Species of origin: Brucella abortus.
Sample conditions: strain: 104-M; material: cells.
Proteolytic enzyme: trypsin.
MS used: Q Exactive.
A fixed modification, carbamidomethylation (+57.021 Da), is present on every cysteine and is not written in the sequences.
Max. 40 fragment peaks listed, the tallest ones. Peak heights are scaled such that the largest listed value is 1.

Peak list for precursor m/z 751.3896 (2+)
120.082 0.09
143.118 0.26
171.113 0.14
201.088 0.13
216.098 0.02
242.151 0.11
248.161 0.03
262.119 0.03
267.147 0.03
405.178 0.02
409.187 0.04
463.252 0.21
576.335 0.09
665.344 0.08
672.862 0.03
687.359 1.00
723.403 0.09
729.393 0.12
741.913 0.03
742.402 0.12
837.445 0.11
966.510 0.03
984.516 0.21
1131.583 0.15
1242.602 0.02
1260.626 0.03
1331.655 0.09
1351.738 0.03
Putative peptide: GIAEFFNFLSQTK, very strong, 99%
Theoretical neutral mass: 1500.7613 Da
Bond coverage: 9 of 12
Source protein: sn-glycerol-3-phosphate-binding periplasmic protein UgpB (ugpB, Q578E6)
Position in protein: 323-335
Protein's organism: Brucella abortus
Neutral mass: 1500.765 Da
Order not fixed by the main ion series: G1-I2, S10-Q11, T12-K13
Peak assignments:
  120.082 Imm-F
  143.118 a2+
  171.113 b2+
  201.088 internal AE
  216.098 internal SQ
  242.151 b3+
  248.161 y2+
  262.119 internal FN
  409.187 internal FFN
  463.252 y4+
  576.335 y5+
  723.403 y6+
  837.445 y7+
  966.510 y8-H2O+
  984.516 y8+
  1131.583 y9+
  1242.602 y10-H2O+
  1260.626 y10+
  1331.655 y11+